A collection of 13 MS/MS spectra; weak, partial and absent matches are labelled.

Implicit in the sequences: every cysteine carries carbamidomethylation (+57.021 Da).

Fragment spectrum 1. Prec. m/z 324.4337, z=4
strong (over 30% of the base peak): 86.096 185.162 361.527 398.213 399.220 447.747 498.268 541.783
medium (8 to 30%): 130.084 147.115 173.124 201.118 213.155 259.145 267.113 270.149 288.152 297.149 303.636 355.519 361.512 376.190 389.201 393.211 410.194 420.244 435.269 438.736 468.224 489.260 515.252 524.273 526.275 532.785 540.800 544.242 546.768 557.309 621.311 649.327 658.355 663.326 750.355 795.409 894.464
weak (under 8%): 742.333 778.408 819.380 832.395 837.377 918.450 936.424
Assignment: VLSTVHTHSSVK [0.99]
Molecular formula: C56H95N17O18; Bonds covered: 9 of 11; From protein: Aminoacyl tRNA synthase complex-interacting multifunctional protein 2 (AIMP2, Q13155); Taxon: Homo sapiens; Precursor neutral mass: 1293.706 Da
Annotated peaks:
* 86.10 = imm(L/I)
* 130.08 = y1-NH3
* 147.12 = y1
* 185.16 = a2
* 270.15 = y5-H2O²⁺
* 361.53 = y10³⁺
* 389.20 = y7-H2O²⁺
* 398.21 = y7²⁺
* 399.22 = y11³⁺
* 420.24 = y4
* 438.74 = y8-H2O²⁺
* 447.75 = y8²⁺
* 489.26 = y9-H2O²⁺
* 498.27 = y9²⁺
* 532.79 = y10-H2O²⁺
* 541.78 = y10²⁺
* 557.31 = y5
* 658.36 = y6
* 795.41 = y7
* 894.46 = y8

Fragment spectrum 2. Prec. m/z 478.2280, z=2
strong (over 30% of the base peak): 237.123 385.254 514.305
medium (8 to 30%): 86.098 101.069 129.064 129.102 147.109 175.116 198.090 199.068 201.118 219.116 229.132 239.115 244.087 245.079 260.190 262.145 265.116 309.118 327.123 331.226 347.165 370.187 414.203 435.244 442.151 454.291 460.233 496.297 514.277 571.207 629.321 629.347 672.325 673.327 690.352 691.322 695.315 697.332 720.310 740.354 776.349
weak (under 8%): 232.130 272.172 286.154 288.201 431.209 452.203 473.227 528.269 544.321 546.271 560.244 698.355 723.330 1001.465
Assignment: [Gln->pyro-Glu]-QSQDEPLR [0.99]
Molecular formula: C39H62N12O16; Bonds covered: 6 of 7; From protein: TAR DNA-binding protein 43 (TARDBP, Q13148); Taxon: Homo sapiens; Precursor neutral mass: 954.441 Da
Annotated peaks:
* 86.10 = imm(L/I)
* 101.07 = imm(Q)
* 175.12 = y1
* 199.07 = b2
* 288.20 = y2
* 309.12 = b3-H2O
* 327.12 = b3
* 370.19 = y6-H2O²⁺
* 385.25 = y3
* 414.20 = y7-NH3²⁺
* 442.15 = b4
* 496.30 = y4-H2O
* 514.31 = y4
* 571.21 = b5
* 629.32 = y5
* 740.35 = y6-NH3

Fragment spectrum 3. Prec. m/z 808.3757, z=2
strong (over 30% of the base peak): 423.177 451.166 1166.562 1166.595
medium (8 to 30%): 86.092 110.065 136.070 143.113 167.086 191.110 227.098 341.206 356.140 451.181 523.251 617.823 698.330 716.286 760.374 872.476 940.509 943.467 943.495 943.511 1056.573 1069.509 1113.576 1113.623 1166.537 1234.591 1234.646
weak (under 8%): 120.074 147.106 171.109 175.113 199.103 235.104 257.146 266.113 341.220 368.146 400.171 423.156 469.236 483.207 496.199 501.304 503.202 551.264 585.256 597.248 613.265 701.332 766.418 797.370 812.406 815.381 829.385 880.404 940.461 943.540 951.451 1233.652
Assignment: TRAPAEEGAEGPSDTK [0.55]; or PTNSCMKTIGVHDR [0.05]
Precursor neutral mass: 1614.737 Da
Annotated peaks (top candidate):
* 812.41 = b8
* 1069.51 = b11
* 1166.54 = b12

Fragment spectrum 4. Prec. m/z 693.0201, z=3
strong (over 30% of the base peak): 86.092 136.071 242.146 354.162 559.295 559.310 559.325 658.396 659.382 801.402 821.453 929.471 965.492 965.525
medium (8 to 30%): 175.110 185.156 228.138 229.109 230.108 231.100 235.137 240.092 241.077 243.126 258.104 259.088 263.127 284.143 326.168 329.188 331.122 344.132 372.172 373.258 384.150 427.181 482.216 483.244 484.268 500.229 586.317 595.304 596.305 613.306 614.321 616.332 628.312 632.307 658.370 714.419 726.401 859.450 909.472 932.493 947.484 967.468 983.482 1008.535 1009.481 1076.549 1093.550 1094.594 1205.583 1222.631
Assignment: EELQLLQEQGSYVGEVVR isolated at M+1 [0.90]
Molecular formula: C90H146N24O32; Bonds covered: 11 of 17; Precursor neutral mass: 2076.038 Da (M+1 peak)
Annotated peaks:
* 231.10 = a2
* 241.08 = b2-H2O
* 259.09 = b2
* 354.16 = b3-H2O
* 372.17 = b3
* 373.26 = y3
* 482.22 = b4-H2O
* 483.24 = y9²⁺
* 500.23 = b4
* 559.33 = y5
* 595.30 = b5-H2O
* 596.31 = b5-H2O 13C
* 613.31 = b5
* 658.40 = y6
* 726.40 = b6
* 821.45 = y7
* 909.47 = y16²⁺
* 947.48 = y9-H2O
* 965.49 = y9
* 983.48 = b8
* 1076.55 = y10-NH3
* 1093.55 = y10
* 1205.58 = y11-NH3

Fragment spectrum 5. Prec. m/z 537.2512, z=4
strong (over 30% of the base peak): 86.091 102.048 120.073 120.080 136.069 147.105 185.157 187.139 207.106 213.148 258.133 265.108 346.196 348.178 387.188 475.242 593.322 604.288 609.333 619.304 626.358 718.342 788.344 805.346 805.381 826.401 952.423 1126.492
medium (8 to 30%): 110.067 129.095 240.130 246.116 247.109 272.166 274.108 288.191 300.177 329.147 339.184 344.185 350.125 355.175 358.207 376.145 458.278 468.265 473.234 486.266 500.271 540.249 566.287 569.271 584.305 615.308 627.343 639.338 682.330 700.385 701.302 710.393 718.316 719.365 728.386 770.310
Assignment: IVSWLEYESSFSNEEAQK [0.90]
Molecular formula: C96H140N22O34; Bonds covered: 8 of 17; From protein: Peptidyl-prolyl cis-trans isomerase FKBP4 (FKBP4, Q02790); Taxon: Homo sapiens; Precursor neutral mass: 2144.976 Da
Annotated peaks:
* 120.08 = imm(F)
* 468.27 = b4-H2O
* 475.24 = y4
* 486.27 = b4
* 604.29 = y5
* 701.30 = y6-NH3
* 710.39 = b6-H2O
* 718.34 = y6
* 728.39 = b6
* 788.34 = y7-NH3
* 805.38 = y7
* 952.42 = y8
* 1126.49 = y10

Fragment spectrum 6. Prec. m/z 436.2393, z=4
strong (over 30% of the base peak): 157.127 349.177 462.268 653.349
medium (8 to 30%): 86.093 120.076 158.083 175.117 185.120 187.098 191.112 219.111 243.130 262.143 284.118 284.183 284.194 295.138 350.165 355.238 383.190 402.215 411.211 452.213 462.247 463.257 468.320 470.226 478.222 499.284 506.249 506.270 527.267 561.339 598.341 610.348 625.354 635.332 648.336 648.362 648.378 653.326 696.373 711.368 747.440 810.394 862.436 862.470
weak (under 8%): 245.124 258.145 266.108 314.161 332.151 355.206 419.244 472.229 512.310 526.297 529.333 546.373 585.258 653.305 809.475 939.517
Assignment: AIVAIENPADVSVISSR isolated at M+1 [0.90]
Molecular formula: C75H129N21O26; Bonds covered: 10 of 16; Precursor neutral mass: 1740.928 Da (M+1 peak)
Annotated peaks:
* 175.12 = y1
* 245.12 = y2-NH3
* 284.19 = b3
* 332.15 = y3-NH3
* 349.18 = y3
* 355.24 = b4
* 462.27 = y4
* 468.32 = b5
* 470.23 = internal PADVS
* 561.34 = y5
* 648.36 = y6
* 747.44 = y7
* 862.47 = y8

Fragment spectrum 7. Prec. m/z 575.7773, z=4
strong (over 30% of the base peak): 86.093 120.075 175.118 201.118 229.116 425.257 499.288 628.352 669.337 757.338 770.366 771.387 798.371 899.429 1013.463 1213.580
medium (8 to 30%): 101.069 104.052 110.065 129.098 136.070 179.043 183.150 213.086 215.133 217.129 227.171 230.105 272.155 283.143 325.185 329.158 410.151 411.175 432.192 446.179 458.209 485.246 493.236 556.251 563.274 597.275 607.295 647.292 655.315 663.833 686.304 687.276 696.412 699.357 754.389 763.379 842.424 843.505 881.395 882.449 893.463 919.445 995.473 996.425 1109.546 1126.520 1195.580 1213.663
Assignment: GNTATQMAQALSLNTEEDIHR [0.99]
Molecular formula: C93H154N30O36S; Bonds covered: 10 of 20; From protein: Serpin B9 (SERPINB9, P50453); Taxon: Homo sapiens; Precursor neutral mass: 2299.080 Da
Annotated peaks:
* 104.05 = imm(M)
* 175.12 = y1
* 425.26 = y3
* 432.19 = internal ATQM
* 607.30 = y10²⁺
* 655.32 = y11-NH3²⁺
* 663.83 = y11²⁺
* 669.34 = y5
* 686.30 = b7-H2O
* 687.28 = b7-NH3
* 699.36 = y12²⁺
* 754.39 = y13-H2O²⁺
* 757.34 = b8-H2O
* 763.38 = y13²⁺
* 798.37 = y6
* 881.40 = y7-H2O
* 899.43 = y7
* 919.45 = y16-H2O²⁺
* 995.47 = y8-H2O
* 996.43 = y8-NH3
* 1013.46 = y8
* 1195.58 = y10-H2O
* 1213.58 = y10

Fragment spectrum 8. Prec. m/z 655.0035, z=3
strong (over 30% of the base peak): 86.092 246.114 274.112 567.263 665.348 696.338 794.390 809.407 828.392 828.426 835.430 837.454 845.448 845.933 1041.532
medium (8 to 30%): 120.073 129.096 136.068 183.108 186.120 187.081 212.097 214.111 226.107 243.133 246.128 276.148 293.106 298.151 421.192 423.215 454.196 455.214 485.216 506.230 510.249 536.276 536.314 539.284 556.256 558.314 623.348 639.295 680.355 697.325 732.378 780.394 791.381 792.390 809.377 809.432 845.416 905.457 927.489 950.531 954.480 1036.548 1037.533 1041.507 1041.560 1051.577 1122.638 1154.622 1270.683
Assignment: KNPPSGDLLNVYELFEK [0.90]
Molecular formula: C90H139N21O28; Bonds covered: 7 of 16; From protein: BEN domain-containing protein 3 (BEND3, Q5T5X7); Taxon: Homo sapiens; Precursor neutral mass: 1961.989 Da
Annotated peaks:
* 454.20 = internal PPSGD
* 506.23 = internal NVYE
* 536.31 = y4
* 665.35 = y5
* 696.34 = b7
* 792.39 = b8-NH3
* 809.41 = b8
* 828.43 = y6
* 835.43 = b15-H2O²⁺
* 927.49 = y7
* 1036.55 = b10
* 1041.53 = y8
* 1154.62 = y9

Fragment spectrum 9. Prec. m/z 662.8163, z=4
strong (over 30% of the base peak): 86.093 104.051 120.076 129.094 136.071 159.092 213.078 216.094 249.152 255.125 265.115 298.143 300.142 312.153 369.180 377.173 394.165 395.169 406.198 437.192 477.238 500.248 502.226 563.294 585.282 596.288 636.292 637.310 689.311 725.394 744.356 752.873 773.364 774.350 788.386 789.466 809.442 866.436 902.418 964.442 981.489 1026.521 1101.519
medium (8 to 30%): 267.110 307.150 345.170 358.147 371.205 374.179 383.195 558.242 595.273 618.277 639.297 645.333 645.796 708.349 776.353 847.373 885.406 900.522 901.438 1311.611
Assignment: IYEAPDVMNLSQWSLQHEISCK [0.90]
Molecular formula: C116H178N30O37S2; Bonds covered: 9 of 21; From protein: Nucleoporin SEH1 (SEH1L, Q96EE3); Taxon: Homo sapiens; Precursor neutral mass: 2647.236 Da
Annotated peaks:
* 104.05 = imm(M)
* 159.09 = imm(W)
* 307.15 = y2
* 406.20 = b3
* 477.24 = b4
* 636.29 = y5
* 689.31 = b6
* 708.35 = y11²⁺
* 773.36 = y6
* 788.39 = b7
* 1101.52 = y9

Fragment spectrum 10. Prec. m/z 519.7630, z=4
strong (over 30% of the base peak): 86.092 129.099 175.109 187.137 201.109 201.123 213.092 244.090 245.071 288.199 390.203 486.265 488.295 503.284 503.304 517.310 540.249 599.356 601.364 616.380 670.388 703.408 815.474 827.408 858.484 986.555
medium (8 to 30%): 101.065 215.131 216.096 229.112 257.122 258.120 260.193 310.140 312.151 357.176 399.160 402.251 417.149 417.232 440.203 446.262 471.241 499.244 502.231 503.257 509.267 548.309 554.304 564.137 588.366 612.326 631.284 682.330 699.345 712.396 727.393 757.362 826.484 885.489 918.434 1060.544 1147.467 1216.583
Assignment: RLTDLASQMAEMQLAELR [0.90]
Molecular formula: C86H150N26O29S2; Bonds covered: 8 of 17; From protein: SPATS2-like protein (SPATS2L, Q9NUQ6); Taxon: Homo sapiens; Precursor neutral mass: 2075.023 Da
Annotated peaks:
* 288.20 = y2
* 486.27 = b4
* 599.36 = b5
* 601.36 = y5
* 670.39 = b6
* 712.40 = y6-NH3
* 885.49 = b8
* 1060.54 = y9
* 1216.58 = b11

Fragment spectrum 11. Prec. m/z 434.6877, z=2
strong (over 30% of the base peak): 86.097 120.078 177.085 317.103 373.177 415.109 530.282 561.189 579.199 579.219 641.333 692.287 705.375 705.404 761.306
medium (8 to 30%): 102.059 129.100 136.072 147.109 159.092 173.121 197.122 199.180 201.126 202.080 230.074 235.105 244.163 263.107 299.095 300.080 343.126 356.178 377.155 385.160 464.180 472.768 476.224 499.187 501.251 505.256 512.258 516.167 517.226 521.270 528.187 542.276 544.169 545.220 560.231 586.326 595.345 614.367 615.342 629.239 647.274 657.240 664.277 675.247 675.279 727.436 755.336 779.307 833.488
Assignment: FDNSDLSA [0.95]
Molecular formula: C36H53N9O16; Bonds covered: 5 of 7; From protein: Poly(U)-binding-splicing factor PUF60 (PUF60, Q9UHX1); Taxon: Homo sapiens; Precursor neutral mass: 867.361 Da
Annotated peaks:
* 86.10 = imm(L/I)
* 120.08 = imm(F)
* 177.09 = y2
* 235.11 = a2
* 263.11 = b2
* 464.18 = b4
* 561.19 = b5-H2O
* 579.20 = b5
* 675.25 = b6-NH3
* 692.29 = b6
* 761.31 = b7-H2O
* 779.31 = b7

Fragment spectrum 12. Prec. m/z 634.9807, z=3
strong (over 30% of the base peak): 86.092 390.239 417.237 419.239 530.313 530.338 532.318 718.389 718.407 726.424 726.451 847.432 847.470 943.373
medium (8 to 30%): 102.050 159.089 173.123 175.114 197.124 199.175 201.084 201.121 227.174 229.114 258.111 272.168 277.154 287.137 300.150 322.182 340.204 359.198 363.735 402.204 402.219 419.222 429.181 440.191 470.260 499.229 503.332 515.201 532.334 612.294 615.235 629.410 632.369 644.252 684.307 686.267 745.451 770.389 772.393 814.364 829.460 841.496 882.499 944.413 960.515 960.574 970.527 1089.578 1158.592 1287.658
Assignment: AEVEGEAQEIEWLPFR [0.99]
Molecular formula: C86H127N21O28; Bonds covered: 10 of 15; From protein: Zinc finger protein 462 (ZNF462, Q96JM2); Taxon: Homo sapiens; Precursor neutral mass: 1901.920 Da
Annotated peaks:
* 86.09 = imm(L/I)
* 159.09 = imm(W)
* 175.11 = y1
* 201.08 = b2
* 300.15 = b3
* 322.18 = y2
* 402.20 = y3-NH3
* 419.24 = y3
* 532.32 = y4
* 718.41 = y5
* 814.36 = b8
* 847.43 = y6
* 943.37 = b9
* 960.52 = y7
* 1089.58 = y8

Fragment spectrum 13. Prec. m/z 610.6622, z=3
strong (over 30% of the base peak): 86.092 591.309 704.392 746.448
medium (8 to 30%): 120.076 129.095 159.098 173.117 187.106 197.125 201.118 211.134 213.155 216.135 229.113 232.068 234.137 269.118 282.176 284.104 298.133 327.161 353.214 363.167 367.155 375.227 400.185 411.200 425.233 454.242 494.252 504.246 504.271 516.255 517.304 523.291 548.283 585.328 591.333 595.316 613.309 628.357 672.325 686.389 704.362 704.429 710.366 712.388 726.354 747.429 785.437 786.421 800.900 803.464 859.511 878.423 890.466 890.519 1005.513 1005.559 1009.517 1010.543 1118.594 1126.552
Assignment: VLDSTPVLDSVLSESLR [0.90]
Molecular formula: C79H136N20O29; Bonds covered: 10 of 16; From protein: Prostacyclin synthase (PTGIS, Q16647); Taxon: Homo sapiens; Precursor neutral mass: 1828.965 Da
Annotated peaks:
* 213.16 = b2
* 375.23 = y3
* 494.25 = y9-H2O²⁺
* 504.27 = y4
* 516.26 = b5
* 591.31 = y5
* 595.32 = b6-H2O
* 613.31 = b6
* 686.39 = y6-H2O
* 704.39 = y6
* 712.39 = b7
* 785.44 = y7-H2O
* 786.42 = y7-NH3
* 800.90 = y15-NH3²⁺
* 803.46 = y7
* 1005.51 = y9
* 1009.52 = b10-H2O
* 1118.59 = y10

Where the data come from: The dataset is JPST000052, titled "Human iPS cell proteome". Biological source: Homo sapiens. The digest was prepared with trypsin. Mass spectrometer used: TripleTOF 5600.